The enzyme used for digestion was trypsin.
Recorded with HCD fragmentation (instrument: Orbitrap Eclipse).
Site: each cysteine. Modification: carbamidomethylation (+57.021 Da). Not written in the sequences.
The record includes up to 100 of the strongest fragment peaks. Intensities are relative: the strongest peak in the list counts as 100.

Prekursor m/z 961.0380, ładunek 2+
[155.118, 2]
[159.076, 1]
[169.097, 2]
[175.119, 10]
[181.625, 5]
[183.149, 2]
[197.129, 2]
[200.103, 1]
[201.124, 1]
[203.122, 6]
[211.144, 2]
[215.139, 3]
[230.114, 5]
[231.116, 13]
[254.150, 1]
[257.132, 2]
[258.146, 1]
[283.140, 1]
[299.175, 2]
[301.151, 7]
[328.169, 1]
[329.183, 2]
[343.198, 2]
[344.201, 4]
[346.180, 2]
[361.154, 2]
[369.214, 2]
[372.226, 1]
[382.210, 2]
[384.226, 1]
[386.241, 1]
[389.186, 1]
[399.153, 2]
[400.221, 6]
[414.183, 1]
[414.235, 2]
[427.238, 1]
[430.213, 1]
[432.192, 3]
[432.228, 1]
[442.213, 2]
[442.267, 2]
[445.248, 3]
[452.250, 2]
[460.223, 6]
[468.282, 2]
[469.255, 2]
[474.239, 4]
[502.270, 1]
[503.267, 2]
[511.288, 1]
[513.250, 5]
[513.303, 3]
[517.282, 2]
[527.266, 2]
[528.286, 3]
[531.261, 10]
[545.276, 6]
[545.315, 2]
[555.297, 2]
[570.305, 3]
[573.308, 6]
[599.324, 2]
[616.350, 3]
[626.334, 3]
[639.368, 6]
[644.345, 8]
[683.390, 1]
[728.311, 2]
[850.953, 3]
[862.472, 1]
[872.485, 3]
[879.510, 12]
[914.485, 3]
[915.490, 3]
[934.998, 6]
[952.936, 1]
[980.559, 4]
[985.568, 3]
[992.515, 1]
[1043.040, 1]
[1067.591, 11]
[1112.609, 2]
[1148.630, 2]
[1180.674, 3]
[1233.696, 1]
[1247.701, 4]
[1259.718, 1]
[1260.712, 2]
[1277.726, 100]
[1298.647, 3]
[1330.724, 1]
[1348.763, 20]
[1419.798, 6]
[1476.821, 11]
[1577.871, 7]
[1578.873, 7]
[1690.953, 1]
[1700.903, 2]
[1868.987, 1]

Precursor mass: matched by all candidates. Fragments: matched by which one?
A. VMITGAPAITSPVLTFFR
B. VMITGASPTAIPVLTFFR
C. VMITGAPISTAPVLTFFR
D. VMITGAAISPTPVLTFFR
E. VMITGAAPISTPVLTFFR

E. Matched b and y ion counts: 17 for A, 15 for B, 15 for C, 19 for D and 21 for E.

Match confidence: 99%
Annotated peaks: 159.076 = int. TG, 169.097 = int. AP, 175.119 = y1, 183.149 = int. PI-CO, 197.129 = int. PV, 200.103 = int. GAA, 201.124 = int. IS, 203.122 = a2, 211.144 = int. PI, 215.139 = int. IT, 230.114 = int. TGA, 231.116 = b2, 301.151 = int. TGAA, 328.169 = int. MIT-H2O, 343.198 = int. ITGA, 344.201 = b3, 346.180 = int. MIT, 369.214 = int. APIS, 427.238 = b4-H2O, 445.248 = b4, 469.255 = y3, 502.270 = b5, 545.315 = a6, 555.297 = b6-H2O, 570.305 = y4, 573.308 = b6, 616.350 = a7, 626.334 = b7-H2O, 639.368 = y11++, 644.345 = b7, 683.390 = y5, 879.510 = y7, 980.559 = y8, 1067.591 = y9, 1180.674 = y10, 1259.718 = y11-H2O, 1260.712 = y11-H2O iso1, 1277.726 = y11, 1348.763 = y12, 1419.798 = y13, 1476.821 = y14, 1577.871 = y15, 1578.873 = y15 iso1, 1690.953 = y16